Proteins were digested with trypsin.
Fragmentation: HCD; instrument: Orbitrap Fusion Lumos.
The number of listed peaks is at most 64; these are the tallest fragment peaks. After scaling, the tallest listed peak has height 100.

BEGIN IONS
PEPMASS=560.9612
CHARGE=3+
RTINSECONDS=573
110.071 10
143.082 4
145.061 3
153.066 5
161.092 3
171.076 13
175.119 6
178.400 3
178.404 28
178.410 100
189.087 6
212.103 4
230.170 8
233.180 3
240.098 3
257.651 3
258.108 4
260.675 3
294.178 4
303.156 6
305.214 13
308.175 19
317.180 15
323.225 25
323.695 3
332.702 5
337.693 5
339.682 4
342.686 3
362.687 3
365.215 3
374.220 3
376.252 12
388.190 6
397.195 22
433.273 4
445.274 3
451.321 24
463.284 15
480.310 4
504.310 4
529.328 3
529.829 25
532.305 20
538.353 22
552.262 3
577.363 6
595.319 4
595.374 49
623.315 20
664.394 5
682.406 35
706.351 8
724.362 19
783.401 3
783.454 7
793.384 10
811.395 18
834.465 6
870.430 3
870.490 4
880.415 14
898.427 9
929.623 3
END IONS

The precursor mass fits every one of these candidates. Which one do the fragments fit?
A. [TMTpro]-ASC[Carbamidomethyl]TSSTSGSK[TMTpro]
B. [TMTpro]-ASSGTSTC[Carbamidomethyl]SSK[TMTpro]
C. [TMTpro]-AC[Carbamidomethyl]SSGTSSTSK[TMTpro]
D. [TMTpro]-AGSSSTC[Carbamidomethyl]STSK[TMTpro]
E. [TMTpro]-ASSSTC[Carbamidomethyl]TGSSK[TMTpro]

A fits best. b and y ions that find a matching peak: 12 for A, 4 for B, 4 for C, 4 for D and 7 for E.

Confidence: confident, 99%
Explained peaks: 145.061 [SG internal], 161.092 [TS-CO internal], 171.076 [TS-H2O internal], 189.087 [TS internal], 260.675 [y2-H2O 2+], 305.214 [intact tag], 332.702 [y4-H2O 2+], 376.252 [b1], 445.274 [b2-H2O], 451.321 [y1], 463.284 [b2], 538.353 [y2], 577.363 [y3-H2O], 595.319 [a3], 595.374 [y3], 623.315 [b3], 664.394 [y4-H2O], 682.406 [y4], 706.351 [b4-H2O], 724.362 [b4], 783.401 [a5], 783.454 [y5], 793.384 [b5-H2O], 811.395 [b5], 870.430 [a6], 870.490 [y6], 880.415 [b6-H2O], 898.427 [b6]